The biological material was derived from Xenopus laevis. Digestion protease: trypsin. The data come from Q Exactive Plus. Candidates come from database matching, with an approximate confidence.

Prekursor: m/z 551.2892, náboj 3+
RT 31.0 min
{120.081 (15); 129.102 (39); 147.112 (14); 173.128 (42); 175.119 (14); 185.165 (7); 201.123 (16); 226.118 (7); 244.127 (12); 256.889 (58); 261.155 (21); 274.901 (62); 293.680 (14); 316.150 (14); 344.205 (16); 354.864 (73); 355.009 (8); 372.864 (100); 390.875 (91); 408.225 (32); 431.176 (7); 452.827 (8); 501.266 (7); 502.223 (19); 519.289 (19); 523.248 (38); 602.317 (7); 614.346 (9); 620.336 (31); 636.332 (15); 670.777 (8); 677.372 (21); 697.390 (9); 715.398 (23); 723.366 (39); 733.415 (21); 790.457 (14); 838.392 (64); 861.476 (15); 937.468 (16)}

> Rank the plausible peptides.
KKDEITVDSLDFNK
ID confidence: 0.99

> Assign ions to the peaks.
147.112: y1
261.155: y2
408.225: y3
523.248: y4
636.332: y5
723.366: y6
838.392: y7
937.468: y8
129.102: b2++
501.266: b4
614.346: b5
715.398: b6
244.127: y2-NH3
697.390: b6-H2O
316.150: TVD internal
431.176: DSLD internal
120.081: Imm-F

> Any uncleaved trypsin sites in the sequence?
2 found, after K1 and K2.

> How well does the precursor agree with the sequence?
Error in ppm: -0.4 (calculated m/z 551.2894).

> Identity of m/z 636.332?
m/z 636.332 = y5; the last 5 residues (LDFNK), charge 1+.